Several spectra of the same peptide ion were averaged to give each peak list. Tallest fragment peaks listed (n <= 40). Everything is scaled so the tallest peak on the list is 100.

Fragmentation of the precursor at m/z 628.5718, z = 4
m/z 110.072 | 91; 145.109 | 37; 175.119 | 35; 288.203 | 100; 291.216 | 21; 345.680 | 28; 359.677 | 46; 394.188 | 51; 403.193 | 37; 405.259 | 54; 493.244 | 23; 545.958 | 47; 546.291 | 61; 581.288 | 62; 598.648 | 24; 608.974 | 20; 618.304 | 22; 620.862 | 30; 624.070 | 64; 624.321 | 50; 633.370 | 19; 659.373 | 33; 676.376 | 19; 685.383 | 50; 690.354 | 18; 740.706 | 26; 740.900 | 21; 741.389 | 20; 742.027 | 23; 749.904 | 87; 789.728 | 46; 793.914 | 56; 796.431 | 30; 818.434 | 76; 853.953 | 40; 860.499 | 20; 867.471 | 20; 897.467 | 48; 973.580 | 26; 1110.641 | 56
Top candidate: [iTRAQ4plex]-FTMGHSAHEETK[iTRAQ4plex]AHIEELR (near certain)
Formula: C103[13C]6H171N31[15N]2O33S | Explained intensity: 76% | Order not fixed by the main ion series: T2-G4, T11-K12
Annotated peaks: 288.203 = y2 | 110.072 = immonium H | 749.904 = y11++ | 818.434 = y12++ | 624.070 = precursor-H2O++++ | 581.288 = b4 | 546.291 = y4 | 394.188 = b6-H2O++ | 685.383 = y10++ | 624.321 = precursor-NH3++++ | 897.467 = y14++ | 545.958 = y12+++ | 359.677 = b5++ | 853.953 = y13++ | 145.109 = tag ion | 403.193 = b6++ | 175.119 = y1 | 659.373 = y5 | 620.862 = y9++ | 796.431 = y6 | 740.706 = y18+++ | 598.648 = y14+++ | 742.027 = b17+++ | 618.304 = b14+++ | 740.900 = y11-H2O++ | 867.471 = y7 | 741.389 = y11-NH3++ | 676.376 = y10-H2O++

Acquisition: Sampled organism(s): Plasmodium falciparum. The experiment used HCD for fragmentation.